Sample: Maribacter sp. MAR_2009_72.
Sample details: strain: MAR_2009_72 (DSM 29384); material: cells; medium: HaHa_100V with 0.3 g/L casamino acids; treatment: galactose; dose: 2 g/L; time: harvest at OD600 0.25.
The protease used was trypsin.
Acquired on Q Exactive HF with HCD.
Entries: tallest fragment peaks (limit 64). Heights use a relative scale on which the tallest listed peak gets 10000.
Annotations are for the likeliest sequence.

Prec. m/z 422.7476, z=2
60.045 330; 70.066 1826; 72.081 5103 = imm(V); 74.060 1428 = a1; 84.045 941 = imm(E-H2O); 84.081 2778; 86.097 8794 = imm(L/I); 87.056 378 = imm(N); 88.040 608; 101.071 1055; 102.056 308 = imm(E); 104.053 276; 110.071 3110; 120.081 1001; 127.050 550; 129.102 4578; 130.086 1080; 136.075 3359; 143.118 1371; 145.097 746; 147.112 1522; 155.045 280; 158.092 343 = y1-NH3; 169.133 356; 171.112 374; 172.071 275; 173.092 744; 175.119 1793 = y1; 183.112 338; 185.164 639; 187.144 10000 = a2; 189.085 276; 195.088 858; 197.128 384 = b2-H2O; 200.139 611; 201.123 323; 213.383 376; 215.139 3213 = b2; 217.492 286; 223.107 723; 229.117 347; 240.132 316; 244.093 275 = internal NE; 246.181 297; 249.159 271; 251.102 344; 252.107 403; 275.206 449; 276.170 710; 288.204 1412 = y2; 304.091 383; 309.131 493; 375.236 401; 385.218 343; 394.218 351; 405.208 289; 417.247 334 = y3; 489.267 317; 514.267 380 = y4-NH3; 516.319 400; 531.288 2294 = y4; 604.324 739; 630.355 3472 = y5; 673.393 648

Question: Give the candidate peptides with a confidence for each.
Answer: TLVNEIR
Probability correct: 98%

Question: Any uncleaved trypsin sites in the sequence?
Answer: Count: 0.

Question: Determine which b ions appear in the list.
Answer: b2.

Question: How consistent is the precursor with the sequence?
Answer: m/z (calc) = 422.7480; error = -0.9 ppm.